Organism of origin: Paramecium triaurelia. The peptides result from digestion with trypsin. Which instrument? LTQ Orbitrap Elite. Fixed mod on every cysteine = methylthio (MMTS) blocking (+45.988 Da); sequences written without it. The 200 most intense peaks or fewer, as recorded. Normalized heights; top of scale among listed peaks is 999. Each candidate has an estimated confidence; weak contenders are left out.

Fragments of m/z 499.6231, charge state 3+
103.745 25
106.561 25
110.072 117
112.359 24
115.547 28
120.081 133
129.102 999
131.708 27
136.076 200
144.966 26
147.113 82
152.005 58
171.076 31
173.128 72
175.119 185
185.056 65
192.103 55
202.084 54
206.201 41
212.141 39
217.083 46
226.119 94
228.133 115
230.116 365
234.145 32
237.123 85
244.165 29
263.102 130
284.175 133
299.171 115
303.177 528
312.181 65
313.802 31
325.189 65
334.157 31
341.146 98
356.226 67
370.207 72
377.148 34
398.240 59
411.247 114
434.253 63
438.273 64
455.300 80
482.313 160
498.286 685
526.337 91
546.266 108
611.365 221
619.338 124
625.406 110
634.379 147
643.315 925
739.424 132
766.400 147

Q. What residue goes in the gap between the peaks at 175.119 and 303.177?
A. The spacing of 128.058 matches glutamine (Q), whose residue mass is 128.059.

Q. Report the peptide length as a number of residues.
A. It has 14 residues.

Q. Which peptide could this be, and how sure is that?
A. KNLAVVTKPGADQR (prob. 0.98)

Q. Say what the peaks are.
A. 643.315 is y6; 303.177 is y2; 175.119 is y1; 619.338 is y12-NH3++; 299.171 is int(NLA); 625.406 is b6; 546.266 is y5; 341.146 is int(PGAD); 226.119 is b2-NH3; 526.337 is b5; 356.226 is b3; 398.240 is int(NLAV)

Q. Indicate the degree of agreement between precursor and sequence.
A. m/z calculated: 499.6230. Resulting error: +0.3 ppm.

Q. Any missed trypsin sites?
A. 1, located after K1.

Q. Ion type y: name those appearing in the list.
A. y1, y2, y5 and y6.

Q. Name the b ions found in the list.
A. b3, b5 and b6.